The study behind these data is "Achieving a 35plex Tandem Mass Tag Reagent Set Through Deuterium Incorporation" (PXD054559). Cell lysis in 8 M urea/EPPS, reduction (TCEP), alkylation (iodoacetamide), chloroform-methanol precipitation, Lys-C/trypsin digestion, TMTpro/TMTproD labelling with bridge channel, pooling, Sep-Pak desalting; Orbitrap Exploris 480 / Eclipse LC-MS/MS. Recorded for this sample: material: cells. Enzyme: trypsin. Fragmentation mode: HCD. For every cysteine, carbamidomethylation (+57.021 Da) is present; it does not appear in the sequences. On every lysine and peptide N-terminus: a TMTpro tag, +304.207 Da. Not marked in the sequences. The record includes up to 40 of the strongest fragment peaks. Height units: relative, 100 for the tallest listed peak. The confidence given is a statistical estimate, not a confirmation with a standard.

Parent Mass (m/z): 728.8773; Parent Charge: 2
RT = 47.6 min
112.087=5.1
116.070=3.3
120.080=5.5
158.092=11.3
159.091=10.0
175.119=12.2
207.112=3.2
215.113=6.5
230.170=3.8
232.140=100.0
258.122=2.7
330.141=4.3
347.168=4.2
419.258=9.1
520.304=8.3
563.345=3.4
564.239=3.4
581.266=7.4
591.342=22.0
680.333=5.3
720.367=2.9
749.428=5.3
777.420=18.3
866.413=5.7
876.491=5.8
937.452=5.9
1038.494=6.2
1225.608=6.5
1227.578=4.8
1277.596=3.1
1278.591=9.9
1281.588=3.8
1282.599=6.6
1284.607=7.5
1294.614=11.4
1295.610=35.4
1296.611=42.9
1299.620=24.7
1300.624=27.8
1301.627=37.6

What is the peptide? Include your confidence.
NTAWVSFDGR, very high

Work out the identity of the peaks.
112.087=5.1 imm R-NH3
116.070=3.3 unassigned
120.080=5.5 imm F
158.092=11.3 y1-NH3
159.091=10.0 imm W
175.119=12.2 y1
207.112=3.2 unassigned
215.113=6.5 y2-NH3
230.170=3.8 unassigned
232.140=100.0 y2
258.122=2.7 internal-AW
330.141=4.3 y3-NH3
347.168=4.2 y3
419.258=9.1 b1
520.304=8.3 b2
563.345=3.4 a3
564.239=3.4 y5-NH3
581.266=7.4 y5
591.342=22.0 b3
680.333=5.3 y6
720.367=2.9 parent-NH3 2+
749.428=5.3 a4
777.420=18.3 b4
866.413=5.7 y7
876.491=5.8 b5
937.452=5.9 y8
1038.494=6.2 y9
1225.608=6.5 b8
1227.578=4.8 unassigned
1277.596=3.1 unassigned
1278.591=9.9 unassigned
1281.588=3.8 unassigned
1282.599=6.6 unassigned
1284.607=7.5 unassigned
1294.614=11.4 unassigned
1295.610=35.4 unassigned
1296.611=42.9 unassigned
1299.620=24.7 unassigned
1300.624=27.8 unassigned
1301.627=37.6 unassigned